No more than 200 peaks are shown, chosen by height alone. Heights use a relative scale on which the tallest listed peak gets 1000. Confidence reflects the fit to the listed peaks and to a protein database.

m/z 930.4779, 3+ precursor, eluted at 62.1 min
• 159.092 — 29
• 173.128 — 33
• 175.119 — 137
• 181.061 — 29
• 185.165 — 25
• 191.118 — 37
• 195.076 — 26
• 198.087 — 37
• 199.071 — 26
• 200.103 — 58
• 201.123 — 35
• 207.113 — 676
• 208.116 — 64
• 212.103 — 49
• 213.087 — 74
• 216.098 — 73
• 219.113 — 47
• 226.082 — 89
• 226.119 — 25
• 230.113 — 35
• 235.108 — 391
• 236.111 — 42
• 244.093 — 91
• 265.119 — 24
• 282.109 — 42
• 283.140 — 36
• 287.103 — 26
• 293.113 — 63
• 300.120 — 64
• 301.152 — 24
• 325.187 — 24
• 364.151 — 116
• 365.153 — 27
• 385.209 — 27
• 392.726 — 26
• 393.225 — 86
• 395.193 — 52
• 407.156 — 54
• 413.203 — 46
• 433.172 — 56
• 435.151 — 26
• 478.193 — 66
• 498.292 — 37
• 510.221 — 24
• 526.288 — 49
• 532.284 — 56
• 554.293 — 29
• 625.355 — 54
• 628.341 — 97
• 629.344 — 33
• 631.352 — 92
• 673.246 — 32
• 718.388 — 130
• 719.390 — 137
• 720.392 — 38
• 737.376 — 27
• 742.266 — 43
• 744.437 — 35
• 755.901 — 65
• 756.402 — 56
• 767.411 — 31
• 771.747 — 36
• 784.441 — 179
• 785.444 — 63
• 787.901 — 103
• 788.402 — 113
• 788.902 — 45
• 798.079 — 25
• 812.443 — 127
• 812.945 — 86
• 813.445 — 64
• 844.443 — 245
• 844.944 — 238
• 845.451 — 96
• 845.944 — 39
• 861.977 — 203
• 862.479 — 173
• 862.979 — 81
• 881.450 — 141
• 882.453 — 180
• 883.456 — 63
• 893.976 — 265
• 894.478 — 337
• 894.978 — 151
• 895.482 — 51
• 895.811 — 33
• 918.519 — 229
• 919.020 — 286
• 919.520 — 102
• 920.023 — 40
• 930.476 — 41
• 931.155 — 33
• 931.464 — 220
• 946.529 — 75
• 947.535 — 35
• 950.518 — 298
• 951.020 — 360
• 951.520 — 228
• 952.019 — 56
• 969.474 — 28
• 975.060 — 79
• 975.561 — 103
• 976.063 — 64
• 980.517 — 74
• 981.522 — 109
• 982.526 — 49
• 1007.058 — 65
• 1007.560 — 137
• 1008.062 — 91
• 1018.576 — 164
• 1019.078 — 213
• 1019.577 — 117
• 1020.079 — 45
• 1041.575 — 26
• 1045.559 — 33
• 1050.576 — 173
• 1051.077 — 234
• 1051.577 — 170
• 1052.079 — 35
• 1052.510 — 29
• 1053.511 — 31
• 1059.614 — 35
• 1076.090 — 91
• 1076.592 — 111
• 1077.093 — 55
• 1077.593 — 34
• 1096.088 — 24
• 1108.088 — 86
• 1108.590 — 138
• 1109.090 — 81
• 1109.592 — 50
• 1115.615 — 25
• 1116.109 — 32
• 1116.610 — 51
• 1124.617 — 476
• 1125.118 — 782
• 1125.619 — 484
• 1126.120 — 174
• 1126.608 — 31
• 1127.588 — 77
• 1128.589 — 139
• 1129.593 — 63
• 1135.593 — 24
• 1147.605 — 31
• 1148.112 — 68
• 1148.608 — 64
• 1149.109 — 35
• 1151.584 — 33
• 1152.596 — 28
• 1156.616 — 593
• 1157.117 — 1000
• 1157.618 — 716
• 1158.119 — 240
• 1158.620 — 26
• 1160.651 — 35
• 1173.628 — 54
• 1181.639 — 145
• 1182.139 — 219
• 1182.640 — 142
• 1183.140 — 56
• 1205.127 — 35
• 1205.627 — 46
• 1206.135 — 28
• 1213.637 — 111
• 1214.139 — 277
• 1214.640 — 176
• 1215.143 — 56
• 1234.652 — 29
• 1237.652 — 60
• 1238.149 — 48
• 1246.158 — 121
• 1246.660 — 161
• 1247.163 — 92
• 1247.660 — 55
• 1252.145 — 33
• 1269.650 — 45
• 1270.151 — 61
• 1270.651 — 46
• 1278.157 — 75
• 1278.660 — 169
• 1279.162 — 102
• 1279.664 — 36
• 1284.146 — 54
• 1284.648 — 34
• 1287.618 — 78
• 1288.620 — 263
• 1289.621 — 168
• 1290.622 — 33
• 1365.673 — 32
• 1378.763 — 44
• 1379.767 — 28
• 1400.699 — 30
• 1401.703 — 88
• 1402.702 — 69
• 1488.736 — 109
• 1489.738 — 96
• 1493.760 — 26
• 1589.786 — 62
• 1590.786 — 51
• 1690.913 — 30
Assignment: AYENPDSLLVLTQIVM(ox)SDRPVQER
Confidence in the match: firm, 99%
Modifications: oxidation on M16 | Monoisotopic mass: 2788.4065 Da | Mass error: +1.9 ppm | Share of listed intensity explained: 76% | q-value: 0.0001 | Stretches of unproven order: A1-Y2, Q13-D18, P20-E23
Matched peaks: 175.119 = y1 | 207.113 = a2 | 208.116 = a2 isotope | 235.108 = b2 | 236.111 = b2 isotope | 282.109 = internal PDS-H2O | 300.120 = internal PDS | 325.187 = internal PVQ | 364.151 = b3 | 365.153 = b3 isotope | 392.726 = y6^2+ | 407.156 = internal YEN | 413.203 = internal PDSL | 478.193 = b4 | 526.288 = internal PDSLL | 625.355 = internal PDSLLV | 628.341 = y5 | 629.344 = y5 isotope | 673.246 = b6-NH3 | 737.376 = y12^2+ | 755.901 = y13-CH4SO^2+ | 756.402 = y13-CH4SO^2+ isotope | 767.411 = y6-NH3 | 784.441 = y6 | 785.444 = y6 isotope | 787.901 = y13^2+ | 788.402 = y13^2+ isotope | 788.902 = y13^2+ 2nd isotope | 812.443 = y14-CH4SO^2+ | 812.945 = y14-CH4SO^2+ isotope | 813.445 = y14-CH4SO^2+ 2nd isotope | 844.443 = y14^2+ | 844.944 = y14^2+ isotope | 845.451 = y14^2+ 2nd isotope | 861.977 = y15-CH4SO^2+ | 862.479 = y15-CH4SO^2+ isotope | 862.979 = y15-CH4SO^2+ 2nd isotope | 881.450 = y7-H2O | 893.976 = y15^2+ | 894.478 = y15^2+ isotope | 894.978 = y15^2+ 2nd isotope | 895.482 = y15^2+ 3rd isotope | 918.519 = y16-CH4SO^2+ | 919.020 = y16-CH4SO^2+ isotope | 919.520 = y16-CH4SO^2+ 2nd isotope | 920.023 = y16-CH4SO^2+ 3rd isotope | 930.476 = precursor^3+ | 950.518 = y16^2+ | 951.020 = y16^2+ isotope | 951.520 = y16^2+ 2nd isotope | 952.019 = y16^2+ 3rd isotope | 969.474 = y8-NH3 | 975.060 = y17-CH4SO^2+ | 975.561 = y17-CH4SO^2+ isotope | 976.063 = y17-CH4SO^2+ 2nd isotope | 1007.058 = y17^2+ | 1007.560 = y17^2+ isotope | 1008.062 = y17^2+ 2nd isotope | 1018.576 = y18-CH4SO^2+ | 1019.078 = y18-CH4SO^2+ isotope | 1019.577 = y18-CH4SO^2+ 2nd isotope | 1020.079 = y18-CH4SO^2+ 3rd isotope | 1041.575 = y18-H2O^2+ | 1050.576 = y18^2+ | 1051.077 = y18^2+ isotope | 1051.577 = y18^2+ 2nd isotope | 1052.079 = y18^2+ 3rd isotope | 1076.090 = y19-CH4SO^2+ | 1076.592 = y19-CH4SO^2+ isotope | 1077.093 = y19-CH4SO^2+ 2nd isotope | 1077.593 = y19-CH4SO^2+ 3rd isotope | 1108.088 = y19^2+ | 1108.590 = y19^2+ isotope | 1109.090 = y19^2+ 2nd isotope | 1109.592 = y19^2+ 3rd isotope | 1124.617 = y20-CH4SO^2+ | 1125.118 = y20-CH4SO^2+ isotope | 1125.619 = y20-CH4SO^2+ 2nd isotope | 1126.120 = y20-CH4SO^2+ 3rd isotope | 1147.605 = y20-H2O^2+ | 1148.112 = y20-NH3^2+ | 1148.608 = y20-NH3^2+ isotope | 1149.109 = y20-NH3^2+ 2nd isotope | 1156.616 = y20^2+ | 1157.117 = y20^2+ isotope | 1157.618 = y20^2+ 2nd isotope | 1158.119 = y20^2+ 3rd isotope | 1181.639 = y21-CH4SO^2+ | 1182.139 = y21-CH4SO^2+ isotope | 1182.640 = y21-CH4SO^2+ 2nd isotope | 1183.140 = y21-CH4SO^2+ 3rd isotope | 1205.127 = y21-NH3^2+ | 1205.627 = y21-NH3^2+ isotope | 1206.135 = y21-NH3^2+ 2nd isotope | 1213.637 = y21^2+ | 1214.139 = y21^2+ isotope | 1214.640 = y21^2+ 2nd isotope | 1215.143 = y21^2+ 3rd isotope | 1246.158 = y22-CH4SO^2+ | 1246.660 = y22-CH4SO^2+ isotope | 1247.163 = y22-CH4SO^2+ 2nd isotope | 1247.660 = y22-CH4SO^2+ 3rd isotope | 1269.650 = y22-NH3^2+ | 1270.151 = y22-NH3^2+ isotope | 1270.651 = y22-NH3^2+ 2nd isotope | 1278.157 = y22^2+ | 1278.660 = y22^2+ isotope | 1279.162 = y22^2+ 2nd isotope | 1279.664 = y22^2+ 3rd isotope

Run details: Organism: Drosophila melanogaster. Experimental condition: material: ovary; genotype: transgenic Zucchini-TurboID; treatment: bait: Zucchini-TurboID; extract: streptavidin-enriched biotinylated peptides. Proteins were subjected to digestion with trypsin. Instrument: Orbitrap Eclipse (fragmentation by HCD).